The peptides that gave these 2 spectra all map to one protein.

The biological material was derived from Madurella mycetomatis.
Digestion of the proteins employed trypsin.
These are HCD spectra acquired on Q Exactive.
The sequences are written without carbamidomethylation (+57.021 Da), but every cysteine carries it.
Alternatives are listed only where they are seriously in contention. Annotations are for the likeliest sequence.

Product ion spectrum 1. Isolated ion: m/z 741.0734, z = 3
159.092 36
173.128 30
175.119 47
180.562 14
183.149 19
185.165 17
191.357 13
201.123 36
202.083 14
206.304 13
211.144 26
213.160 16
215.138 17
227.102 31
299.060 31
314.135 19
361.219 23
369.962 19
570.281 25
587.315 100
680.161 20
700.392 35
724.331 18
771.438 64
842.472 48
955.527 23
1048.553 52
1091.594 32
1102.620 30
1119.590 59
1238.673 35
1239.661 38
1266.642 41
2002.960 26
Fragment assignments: 175.119: y1 +R; 361.219: y3 +SV; 587.315: y5 +PE; 700.392: y6 +L; 771.438: y7 +A; 842.472: y8 +A; 1102.620: y10 +FL; 1048.553: b8; 1119.590: b9 +A; 1266.642: b10 +F; 570.281: y5-17; 1091.594: a9; 183.149: LP-28 internal; 211.144: LP internal; 227.102: PE internal; 314.135: PES internal
First choice: IYRPFIEEAFLAALPESVR
Probability: 0.99

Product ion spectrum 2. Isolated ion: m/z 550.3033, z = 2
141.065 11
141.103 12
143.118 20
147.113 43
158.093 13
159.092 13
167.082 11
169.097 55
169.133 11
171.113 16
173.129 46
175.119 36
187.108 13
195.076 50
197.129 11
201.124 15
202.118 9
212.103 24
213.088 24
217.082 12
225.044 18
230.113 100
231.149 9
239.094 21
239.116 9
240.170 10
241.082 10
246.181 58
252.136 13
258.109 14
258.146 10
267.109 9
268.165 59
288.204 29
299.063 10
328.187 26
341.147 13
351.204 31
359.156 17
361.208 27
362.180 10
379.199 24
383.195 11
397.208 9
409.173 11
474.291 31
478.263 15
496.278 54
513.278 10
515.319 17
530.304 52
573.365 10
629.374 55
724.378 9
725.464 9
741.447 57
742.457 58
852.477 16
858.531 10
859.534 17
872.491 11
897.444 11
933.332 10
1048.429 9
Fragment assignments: 147.113: y1 +K; 246.181: y2 +V; 361.208: y3 +D; 474.291: y4 +I; 573.365: y5 +V; 741.447: y7 +PA; 230.113: b2 +TQ; 359.156: b3 +E; 852.477: y8-18; 212.103: b2-18; 213.088: b2-17; 341.147: b3-18; 202.118: a2; 268.165: PAV internal; 328.187: VID internal; 397.208: EPAV internal; 496.278: PAVID internal
First choice: TQEPAVIDVK
Probability: 0.99

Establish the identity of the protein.
assimilatory sulfite reductase (NADPH) (MMYC01_200083, A0A150ASP1).

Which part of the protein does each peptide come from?
IYRPFIEEAFLAALPESVR (318-336), TQEPAVIDVK (373-382).

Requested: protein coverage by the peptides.
They account for 29 of the protein's 1063 residues (3%).